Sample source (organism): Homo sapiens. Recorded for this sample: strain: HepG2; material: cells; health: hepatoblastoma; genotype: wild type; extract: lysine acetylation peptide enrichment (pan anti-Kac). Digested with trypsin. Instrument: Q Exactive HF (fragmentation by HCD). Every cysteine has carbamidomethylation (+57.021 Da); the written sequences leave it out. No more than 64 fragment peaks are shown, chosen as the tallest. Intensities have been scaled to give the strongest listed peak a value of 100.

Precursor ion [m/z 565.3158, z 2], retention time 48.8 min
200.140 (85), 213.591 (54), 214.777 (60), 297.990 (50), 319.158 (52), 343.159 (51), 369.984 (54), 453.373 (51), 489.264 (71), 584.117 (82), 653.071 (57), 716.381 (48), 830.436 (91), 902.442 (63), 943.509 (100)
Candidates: {"SVLNNLK(ac)GDK": 0.98}
Elemental formula: C48H84N14O17
Calculated monoisotopic mass: 1128.6139 Da
Error: +2.8 ppm
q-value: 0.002
Protein: General transcription factor IIE subunit 1 (GTF2E1, P29083)
Protein's organism: Homo sapiens
Measured neutral mass: 1128.617 Da
Order not fixed by the main ion series: S1-V2, N5-L6, G8-K10
Interpreted peaks:
mz,ion
319.158,y3
343.159,int(K(ac)GD)
489.264,y4
716.381,y6
830.436,y7
943.509,y8